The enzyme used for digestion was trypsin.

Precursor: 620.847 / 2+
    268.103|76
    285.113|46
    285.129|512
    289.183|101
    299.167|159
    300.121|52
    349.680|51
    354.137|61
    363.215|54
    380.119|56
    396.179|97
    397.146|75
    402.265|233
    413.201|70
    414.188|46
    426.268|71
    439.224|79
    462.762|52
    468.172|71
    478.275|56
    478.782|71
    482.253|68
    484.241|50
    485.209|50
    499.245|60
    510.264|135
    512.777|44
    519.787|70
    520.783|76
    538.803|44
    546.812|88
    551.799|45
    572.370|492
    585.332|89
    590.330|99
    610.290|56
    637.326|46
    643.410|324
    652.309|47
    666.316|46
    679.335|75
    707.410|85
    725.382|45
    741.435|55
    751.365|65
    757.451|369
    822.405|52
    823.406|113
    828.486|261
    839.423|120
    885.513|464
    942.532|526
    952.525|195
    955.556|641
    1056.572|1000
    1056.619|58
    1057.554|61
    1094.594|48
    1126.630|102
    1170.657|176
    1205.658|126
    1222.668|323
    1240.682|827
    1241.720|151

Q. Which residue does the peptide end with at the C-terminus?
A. It is lysine (K).

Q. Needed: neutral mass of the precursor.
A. The neutral mass is 1239.679 Da, from (m/z − 1.00728) × 2.

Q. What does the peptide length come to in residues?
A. Length: 14 residues.

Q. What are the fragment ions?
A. y3 289.18, b3 299.17, b5-NH3 396.18, y4 402.27, b6 484.24, y6 572.37, y13^2 585.33, y7 643.41, b8-NH3 652.31, y8 757.45, b10-NH3 822.41, y9 828.49, b10 839.42, y10 885.51, y11 942.53, b11 952.53, y12 1056.57, b13 1094.59

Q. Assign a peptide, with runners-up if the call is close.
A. AINGGANAGLLAAK
Estimated probability: 0.99